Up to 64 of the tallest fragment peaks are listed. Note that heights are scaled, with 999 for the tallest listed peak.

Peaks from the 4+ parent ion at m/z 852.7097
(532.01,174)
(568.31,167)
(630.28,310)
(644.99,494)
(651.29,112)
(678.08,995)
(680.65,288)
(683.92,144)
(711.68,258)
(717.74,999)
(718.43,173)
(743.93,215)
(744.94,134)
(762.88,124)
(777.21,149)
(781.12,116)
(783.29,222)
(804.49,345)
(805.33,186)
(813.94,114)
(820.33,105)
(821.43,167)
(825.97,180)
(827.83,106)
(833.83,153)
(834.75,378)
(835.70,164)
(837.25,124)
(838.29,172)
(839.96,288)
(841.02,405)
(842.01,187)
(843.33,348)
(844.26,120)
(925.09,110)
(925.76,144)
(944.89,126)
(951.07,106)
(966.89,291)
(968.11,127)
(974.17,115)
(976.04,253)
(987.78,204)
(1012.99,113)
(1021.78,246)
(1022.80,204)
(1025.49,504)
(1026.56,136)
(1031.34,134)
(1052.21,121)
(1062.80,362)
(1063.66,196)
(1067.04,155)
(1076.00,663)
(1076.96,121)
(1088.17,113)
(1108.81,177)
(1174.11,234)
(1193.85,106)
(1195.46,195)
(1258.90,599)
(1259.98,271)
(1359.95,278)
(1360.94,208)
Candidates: {"RQPAGPKPGFIVEGATLETVTPVPYDVVNDLK": "very likely, 90%"}
Mods: none | Elemental formula: C155H247N39O47 | Calculated monoisotopic mass: 3406.8137 Da | Error: -1.2 ppm | Matched intensity: 31% | Bonds covered: 5 of 31 | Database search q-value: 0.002 | Protein match: Uncharacterized protein (SELMODRAFT_170832, D8RES0) | Taxon: Selaginella moellendorffii | Measured neutral mass: 3406.810 Da
Peaks accounted for: 1062.80: y9, 1258.90: y11, 630.28: y11++, 987.78: y18++, 925.09: b18++, 1025.49: b20++, 1076.00: b21++, 1174.11: b23++, 717.74: b21+++ or b7-H2O, 1359.95: y12 or b13-H2O, 1063.66: y9 iso1, 1259.98: y11 iso1

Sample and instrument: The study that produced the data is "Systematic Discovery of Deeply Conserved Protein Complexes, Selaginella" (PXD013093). Organism: Selaginella moellendorffii. Co-fractionation mass spectrometry of a native protein extract from the spike moss Selaginella moellendorffii to discover conserved protein complexes. One extract from green tissue was separated by size exclusion chromatography and by a triple-column ion exchange series, and each fraction was analysed by LC-MS/MS. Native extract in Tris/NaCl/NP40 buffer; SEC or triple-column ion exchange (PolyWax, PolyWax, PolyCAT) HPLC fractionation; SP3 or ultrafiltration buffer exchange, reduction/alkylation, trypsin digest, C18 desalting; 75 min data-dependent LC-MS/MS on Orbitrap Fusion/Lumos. Protein cleavage by trypsin. Instrument: Orbitrap Fusion Lumos. Expect fragment mass errors of up to 0.5 m/z.